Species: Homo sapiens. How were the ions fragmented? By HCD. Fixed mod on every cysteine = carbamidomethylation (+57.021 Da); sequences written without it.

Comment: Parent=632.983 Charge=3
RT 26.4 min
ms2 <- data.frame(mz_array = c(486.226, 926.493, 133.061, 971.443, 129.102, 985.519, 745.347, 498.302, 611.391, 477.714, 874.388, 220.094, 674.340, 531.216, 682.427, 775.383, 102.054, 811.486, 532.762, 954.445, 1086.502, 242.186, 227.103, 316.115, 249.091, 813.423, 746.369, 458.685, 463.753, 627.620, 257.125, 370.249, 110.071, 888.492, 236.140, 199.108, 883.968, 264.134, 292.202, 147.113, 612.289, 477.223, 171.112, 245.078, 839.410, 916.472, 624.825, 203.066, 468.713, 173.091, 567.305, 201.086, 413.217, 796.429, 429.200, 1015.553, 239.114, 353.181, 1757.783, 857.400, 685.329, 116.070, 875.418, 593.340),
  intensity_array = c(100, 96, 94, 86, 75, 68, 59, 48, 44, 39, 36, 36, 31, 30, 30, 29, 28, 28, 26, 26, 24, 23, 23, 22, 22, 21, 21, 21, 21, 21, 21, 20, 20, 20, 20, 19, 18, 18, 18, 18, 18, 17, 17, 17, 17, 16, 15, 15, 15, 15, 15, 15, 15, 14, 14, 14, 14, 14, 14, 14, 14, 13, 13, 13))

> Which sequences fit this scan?
1. LKQQIAEDPELTHSSSN, 99%

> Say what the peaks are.
y1 = 133.06 | y2 = 220.09 | y5 = 531.22 | y7 = 745.35 | y8 = 874.39 | y9 = 971.44 | y9++ = 486.23 | b2 = 242.19 | b3 = 370.25 | b4 = 498.30 | b5 = 611.39 | b6 = 682.43 | b8 = 926.49 | b8++ = 463.75 | y2-NH3 = 203.07 | y9-H2O++ = 477.22 | y9-NH3++ = 477.71 | b11-NH3++ = 624.83 | internal-AE-CO = 173.09 | internal-PE-CO = 199.11 | internal-AE = 201.09 | internal-PE = 227.10 | internal-TH = 239.11 | internal-ED = 245.08 | internal-QQ = 257.13 | internal-AED = 316.12 | internal-IAED = 429.20 | imm. E = 102.05 | imm. H = 110.07

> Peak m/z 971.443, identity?
That's y9 at m/z 971.443, in other words the last 9 residues (PELTHSSSN), charge 1+.

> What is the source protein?
Ras-related protein Rab-23 (RAB23, Q9ULC3), residues 173 to 189.

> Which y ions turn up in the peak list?
y1, y2, y5, y7, y8 and y9.